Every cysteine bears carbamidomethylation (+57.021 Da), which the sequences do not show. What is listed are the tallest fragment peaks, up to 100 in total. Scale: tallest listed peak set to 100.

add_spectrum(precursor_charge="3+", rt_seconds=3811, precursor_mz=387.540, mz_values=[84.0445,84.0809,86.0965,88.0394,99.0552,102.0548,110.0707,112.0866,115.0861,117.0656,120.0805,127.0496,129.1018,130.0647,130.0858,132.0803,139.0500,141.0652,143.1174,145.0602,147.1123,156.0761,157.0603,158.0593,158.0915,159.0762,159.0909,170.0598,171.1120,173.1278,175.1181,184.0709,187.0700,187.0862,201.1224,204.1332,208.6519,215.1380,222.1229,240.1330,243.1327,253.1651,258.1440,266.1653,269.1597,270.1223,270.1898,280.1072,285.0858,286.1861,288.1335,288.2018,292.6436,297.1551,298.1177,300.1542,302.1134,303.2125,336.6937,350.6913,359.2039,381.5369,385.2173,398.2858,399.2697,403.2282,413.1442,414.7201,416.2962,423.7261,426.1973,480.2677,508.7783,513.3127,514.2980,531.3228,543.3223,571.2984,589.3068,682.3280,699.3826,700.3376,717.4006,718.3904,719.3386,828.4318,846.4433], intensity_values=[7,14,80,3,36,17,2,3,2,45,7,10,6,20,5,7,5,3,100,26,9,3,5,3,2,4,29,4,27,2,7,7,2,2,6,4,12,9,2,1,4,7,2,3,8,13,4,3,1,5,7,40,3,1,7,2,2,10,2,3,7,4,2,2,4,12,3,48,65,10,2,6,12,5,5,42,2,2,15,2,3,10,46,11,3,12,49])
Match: GSGIEWDLRK
Confidence in the match: 0.99
Precursor neutral mass: 1159.598 Da | Order not shown by the fragments: G1-S2
Fragment ions:
  84.04 immonium E-H2O
  84.08 immonium K-NH3
  86.10 immonium L/I
  88.04 immonium D
  102.05 immonium E
  112.09 immonium R-NH3
  117.07 a2
  127.05 b2-H2O
  129.10 y1-H2O
  130.09 y1-NH3
  143.12 GI-CO internal
  145.06 b2
  147.11 y1
  159.09 immonium W
  171.11 GI internal
  184.07 b3-H2O
  208.65 y3²⁺
  215.14 IE-CO internal
  240.13 SGI-H2O internal
  243.13 IE internal
  258.14 SGI internal
  266.17 y4²⁺
  270.19 LR internal
  286.19 y2-NH3
  297.16 b4-H2O
  300.15 GIE internal
  302.11 WD internal
  303.21 y2
  350.69 y5-NH3²⁺
  359.20 y5²⁺
  381.54 precursor-H2O³⁺
  385.22 DLR internal
  398.29 y3-H2O
  399.27 y3-NH3
  414.72 y6-H2O²⁺
  416.30 y3
  423.73 y6²⁺
  426.20 b5-H2O
  480.27 y7²⁺
  508.78 y8²⁺
  513.31 y4-H2O
  514.30 y4-NH3
  531.32 y4
  571.30 WDLR internal
  717.40 y5
  828.43 y6-H2O
  846.44 y6

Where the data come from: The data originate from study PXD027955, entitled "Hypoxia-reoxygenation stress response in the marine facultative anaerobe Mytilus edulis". The sample originates from Mytilus edulis. Sample details: material: digestive gland mitochondria; extract: phosphoprotein enrichment; treatment: normoxic control. Proteins were subjected to digestion with trypsin. The mass spectrometer was Q Exactive.